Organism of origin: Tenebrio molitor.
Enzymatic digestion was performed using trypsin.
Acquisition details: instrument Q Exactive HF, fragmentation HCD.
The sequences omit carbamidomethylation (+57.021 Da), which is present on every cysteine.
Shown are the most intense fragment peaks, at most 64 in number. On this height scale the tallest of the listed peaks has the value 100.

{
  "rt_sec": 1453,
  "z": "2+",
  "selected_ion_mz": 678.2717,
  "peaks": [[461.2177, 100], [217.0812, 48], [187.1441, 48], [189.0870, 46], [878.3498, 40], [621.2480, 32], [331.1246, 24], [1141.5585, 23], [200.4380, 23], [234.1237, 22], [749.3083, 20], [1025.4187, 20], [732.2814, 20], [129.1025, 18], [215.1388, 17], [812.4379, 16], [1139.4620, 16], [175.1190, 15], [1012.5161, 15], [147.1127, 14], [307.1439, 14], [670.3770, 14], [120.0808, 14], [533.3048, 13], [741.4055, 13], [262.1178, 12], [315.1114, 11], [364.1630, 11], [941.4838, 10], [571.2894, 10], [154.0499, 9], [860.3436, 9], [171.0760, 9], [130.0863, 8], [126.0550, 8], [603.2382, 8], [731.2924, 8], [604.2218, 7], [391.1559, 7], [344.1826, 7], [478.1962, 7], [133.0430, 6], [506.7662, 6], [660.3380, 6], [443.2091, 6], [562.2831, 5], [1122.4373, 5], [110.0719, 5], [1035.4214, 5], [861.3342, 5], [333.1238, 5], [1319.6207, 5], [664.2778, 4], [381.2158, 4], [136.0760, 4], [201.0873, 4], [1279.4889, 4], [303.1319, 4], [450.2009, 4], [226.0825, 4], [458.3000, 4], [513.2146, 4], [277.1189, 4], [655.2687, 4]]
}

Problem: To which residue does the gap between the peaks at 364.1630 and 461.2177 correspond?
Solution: The spacing of 97.0547 matches proline (P), whose residue mass is 97.0528.

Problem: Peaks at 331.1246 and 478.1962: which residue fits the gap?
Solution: The residue mass of phenylalanine (F) is 147.0684, which matches the gap of 147.0716.

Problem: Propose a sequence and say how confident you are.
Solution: SENFEQCPGCK (prob. 99%)

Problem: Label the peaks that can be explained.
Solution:
  147.1127 y1
  307.1439 y2
  364.1630 y3
  461.2177 y4
  621.2480 y5
  749.3083 y6
  878.3498 y7
  1025.4187 y8
  513.2146 y8++
  1139.4620 y9
  217.0812 b2
  331.1246 b3
  478.1962 b4
  129.1025 y1-H2O
  130.0863 y1-NH3
  443.2091 y4-H2O
  604.2218 y5-NH3
  732.2814 y6-NH3
  860.3436 y7-H2O
  1122.4373 y9-NH3
  189.0870 a2
  303.1319 a3
  450.2009 a4
  234.1237 internal NF-CO
  262.1178 internal NF
  277.1189 internal FE
  315.1114 internal CPG
  120.0808 immonium F
  133.0430 immonium C(cam)

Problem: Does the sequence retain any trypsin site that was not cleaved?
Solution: No, none.

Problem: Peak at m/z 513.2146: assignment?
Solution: That's y8++ at m/z 513.2146, in other words the last 8 residues (FEQCPGCK), charge 2+.

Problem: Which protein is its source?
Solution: Uncharacterized protein (GEV33_014077, A0A8J6H5Y3), residues 1399 to 1409.

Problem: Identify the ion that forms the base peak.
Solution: It is y4 at m/z 461.2177: the last 4 residues (PGCK), charge 1+.